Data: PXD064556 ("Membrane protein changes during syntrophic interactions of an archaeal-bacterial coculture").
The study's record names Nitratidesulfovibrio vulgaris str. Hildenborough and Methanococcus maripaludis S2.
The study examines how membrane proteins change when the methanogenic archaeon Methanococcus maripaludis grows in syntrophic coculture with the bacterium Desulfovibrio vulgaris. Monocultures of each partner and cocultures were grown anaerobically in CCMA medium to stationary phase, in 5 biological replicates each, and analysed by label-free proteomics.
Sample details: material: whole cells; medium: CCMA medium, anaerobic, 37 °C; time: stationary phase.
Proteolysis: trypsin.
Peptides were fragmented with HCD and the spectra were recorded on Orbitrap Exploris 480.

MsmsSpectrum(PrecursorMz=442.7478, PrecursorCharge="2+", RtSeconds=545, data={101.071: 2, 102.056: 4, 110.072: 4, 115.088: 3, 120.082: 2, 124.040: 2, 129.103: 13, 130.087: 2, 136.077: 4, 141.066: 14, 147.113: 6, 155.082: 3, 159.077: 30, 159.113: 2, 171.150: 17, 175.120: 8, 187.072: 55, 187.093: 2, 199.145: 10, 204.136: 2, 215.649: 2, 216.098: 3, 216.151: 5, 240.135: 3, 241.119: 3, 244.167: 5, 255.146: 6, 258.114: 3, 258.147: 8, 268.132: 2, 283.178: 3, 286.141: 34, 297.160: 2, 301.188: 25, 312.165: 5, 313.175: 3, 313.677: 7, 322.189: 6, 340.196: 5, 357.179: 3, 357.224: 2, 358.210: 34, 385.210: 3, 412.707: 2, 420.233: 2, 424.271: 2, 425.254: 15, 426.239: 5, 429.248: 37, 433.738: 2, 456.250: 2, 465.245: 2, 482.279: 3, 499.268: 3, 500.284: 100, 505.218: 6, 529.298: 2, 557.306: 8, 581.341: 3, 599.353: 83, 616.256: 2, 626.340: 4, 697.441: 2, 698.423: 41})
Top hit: GEVVAAGPGK, 0.99
Elemental formula: C38H65N11O13 | Mass error: +5.3 ppm | Explained intensity: 76% | Bonds covered: 8 of 9 | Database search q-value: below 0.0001 | Protein: Co-chaperonin GroES (groES, Q72AL5) | Organism: Nitratidesulfovibrio vulgaris | Residues the ladder does not order: G1-E2
Peaks accounted for: {"y(1)": 147.113, "y(2)": 204.136, "y(3)": 301.188, "y(4)": 358.210, "y(5)": 429.248, "y(6)": 500.284, "y(7)": 599.353, "y(8)": 698.423, "b(2)": 187.072, "b(3)": 286.141, "b(4)": 385.210, "b(5)": 456.250, "y(1)-18": 129.103, "y(1)-17": 130.087, "y(3)-18": 283.178, "b(3)-18": 268.132, "a(2)": 159.077, "a(3)": 258.147, "p-18(2+)": 433.738, "GP internal": 155.082, "VV-28 internal": 171.150, "VV internal": 199.145, "AAGP internal": 297.160, "imm(E)": 102.056}